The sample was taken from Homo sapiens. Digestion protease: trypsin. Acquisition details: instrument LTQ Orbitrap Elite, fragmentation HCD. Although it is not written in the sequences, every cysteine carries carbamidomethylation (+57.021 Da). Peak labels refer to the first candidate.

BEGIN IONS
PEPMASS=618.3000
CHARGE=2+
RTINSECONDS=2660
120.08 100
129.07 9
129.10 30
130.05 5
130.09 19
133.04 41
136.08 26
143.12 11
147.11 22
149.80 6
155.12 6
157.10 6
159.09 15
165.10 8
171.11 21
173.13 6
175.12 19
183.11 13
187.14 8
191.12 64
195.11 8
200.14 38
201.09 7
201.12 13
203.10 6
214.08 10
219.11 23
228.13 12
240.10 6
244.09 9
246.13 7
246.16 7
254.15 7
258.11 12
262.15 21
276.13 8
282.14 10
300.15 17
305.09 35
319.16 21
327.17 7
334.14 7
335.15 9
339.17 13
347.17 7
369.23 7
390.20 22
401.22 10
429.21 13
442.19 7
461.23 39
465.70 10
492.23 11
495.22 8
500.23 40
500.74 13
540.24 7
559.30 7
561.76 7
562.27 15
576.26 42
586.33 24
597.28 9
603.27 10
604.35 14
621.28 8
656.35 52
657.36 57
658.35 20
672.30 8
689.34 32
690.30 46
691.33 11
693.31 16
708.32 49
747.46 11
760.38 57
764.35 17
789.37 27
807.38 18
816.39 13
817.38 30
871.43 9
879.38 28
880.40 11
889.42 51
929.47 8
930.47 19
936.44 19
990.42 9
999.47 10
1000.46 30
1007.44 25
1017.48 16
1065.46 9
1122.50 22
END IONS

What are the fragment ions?
m/z 120.08: F immonium
m/z 129.10: y1-H2O
m/z 130.09: y1-NH3
m/z 147.11: y1
m/z 191.12: a2
m/z 219.11: b2
m/z 244.09: internal AGD
m/z 258.11: internal DAA
m/z 300.15: internal ALD
m/z 319.16: y3
m/z 347.17: b3
m/z 390.20: y4
m/z 461.23: y5
m/z 576.26: y6
m/z 689.34: y7
m/z 760.38: y8
m/z 871.43: y9-H2O
m/z 889.42: y9
m/z 999.47: y10-H2O
m/z 1000.46: y10-NH3
m/z 1017.48: y10

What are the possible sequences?
1. AFQEALDAAGDK (0.99)

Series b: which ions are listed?
b2 and b3.